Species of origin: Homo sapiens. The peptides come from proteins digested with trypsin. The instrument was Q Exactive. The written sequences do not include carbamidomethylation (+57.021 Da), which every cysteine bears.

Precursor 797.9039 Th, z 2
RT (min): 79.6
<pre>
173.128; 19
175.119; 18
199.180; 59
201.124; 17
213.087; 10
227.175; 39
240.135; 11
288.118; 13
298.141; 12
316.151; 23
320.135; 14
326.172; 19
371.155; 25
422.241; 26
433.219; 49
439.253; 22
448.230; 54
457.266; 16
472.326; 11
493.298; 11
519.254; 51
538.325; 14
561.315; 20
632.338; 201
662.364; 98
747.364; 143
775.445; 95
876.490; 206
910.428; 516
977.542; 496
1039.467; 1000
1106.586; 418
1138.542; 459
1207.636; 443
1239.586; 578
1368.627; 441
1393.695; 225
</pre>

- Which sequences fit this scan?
  1. LLETVEYN(+0.98)ISGAER, probability 99%

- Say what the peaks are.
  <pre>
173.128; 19 [internal-TV-CO]
175.119; 18 [y1]
199.180; 59 [a2]
201.124; 17 [internal-TV]
213.087; 10 [n/a]
227.175; 39 [b2]
240.135; 11 [n/a]
288.118; 13 [n/a]
298.141; 12 [internal-N(+0.98)IS-H2O]
316.151; 23 [internal-N(+0.98)IS]
320.135; 14 [n/a]
326.172; 19 [n/a]
371.155; 25 [n/a]
422.241; 26 [n/a]
433.219; 49 [n/a]
439.253; 22 [b4-H2O]
448.230; 54 [n/a]
457.266; 16 [b4]
472.326; 11 [n/a]
493.298; 11 [n/a]
519.254; 51 [y5]
538.325; 14 [b5-H2O]
561.315; 20 [n/a]
632.338; 201 [y6]
662.364; 98 [n/a]
747.364; 143 [y7]
775.445; 95 [n/a]
876.490; 206 [n/a]
910.428; 516 [y8]
977.542; 496 [n/a]
1039.467; 1000 [y9]
1106.586; 418 [n/a]
1138.542; 459 [y10]
1207.636; 443 [n/a]
1239.586; 578 [y11]
1368.627; 441 [y12]
1393.695; 225 [n/a]
</pre>

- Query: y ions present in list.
  y1, y5, y6, y7, y8, y9, y10, y11 and y12.

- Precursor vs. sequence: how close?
  m/z calculated: 797.9016. Resulting error: +2.9 ppm.